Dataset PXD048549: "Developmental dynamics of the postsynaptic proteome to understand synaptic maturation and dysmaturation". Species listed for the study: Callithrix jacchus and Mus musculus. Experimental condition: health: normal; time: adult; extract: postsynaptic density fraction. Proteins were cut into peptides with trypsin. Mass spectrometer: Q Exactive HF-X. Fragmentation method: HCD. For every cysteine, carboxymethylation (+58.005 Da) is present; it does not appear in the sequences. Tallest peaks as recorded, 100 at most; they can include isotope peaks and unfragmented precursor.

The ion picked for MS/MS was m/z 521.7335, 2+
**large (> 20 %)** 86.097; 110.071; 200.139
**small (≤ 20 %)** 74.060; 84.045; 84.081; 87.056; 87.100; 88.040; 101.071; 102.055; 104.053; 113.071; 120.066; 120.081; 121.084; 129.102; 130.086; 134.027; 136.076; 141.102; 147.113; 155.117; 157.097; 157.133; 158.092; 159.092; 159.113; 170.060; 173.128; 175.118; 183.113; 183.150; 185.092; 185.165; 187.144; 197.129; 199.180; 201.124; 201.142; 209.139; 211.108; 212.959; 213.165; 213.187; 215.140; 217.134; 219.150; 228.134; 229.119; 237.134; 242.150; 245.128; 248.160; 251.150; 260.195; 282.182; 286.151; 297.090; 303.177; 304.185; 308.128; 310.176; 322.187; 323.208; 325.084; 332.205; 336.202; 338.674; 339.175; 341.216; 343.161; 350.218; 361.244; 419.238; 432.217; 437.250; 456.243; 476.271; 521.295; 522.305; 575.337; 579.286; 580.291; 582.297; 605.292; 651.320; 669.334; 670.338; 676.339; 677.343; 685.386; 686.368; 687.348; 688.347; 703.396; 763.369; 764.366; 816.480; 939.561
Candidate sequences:
* CYLPSLCK (fairly confident)
Chemical formula: C45H71N9O15S2
Monoisotopic mass: 1041.4511 Da
Bonds covered: 4 of 7
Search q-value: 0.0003
Protein match: Phosphorylase b kinase regulatory subunit (PHKA2, A0A2R8MV00)
Residues: 675-682
Organism: Callithrix jacchus
Order not shown by the fragments: C1-Y2, P4-L6
Fragment annotation: {"84.081": "immonium K-NH3", "86.097": "immonium L/I", "87.100": "immonium L/I isotope", "129.102": "y1-H2O+", "130.086": "y1-NH3+", "134.027": "a1+", "136.076": "immonium Y", "147.113": "y1+", "297.090": "a2+", "308.128": "y2+", "325.084": "b2+", "432.217": "y7-H2O++", "605.292": "y5+"}
Probably co-isolated: NLLQVDLTK/2 at m/z 522.31, with b2+ 228.134, y2+ 248.160, b3+ 341.216, y3+ 361.244, y4+ 476.271, y5+ 575.337, y6+ 703.396, y7+ 816.480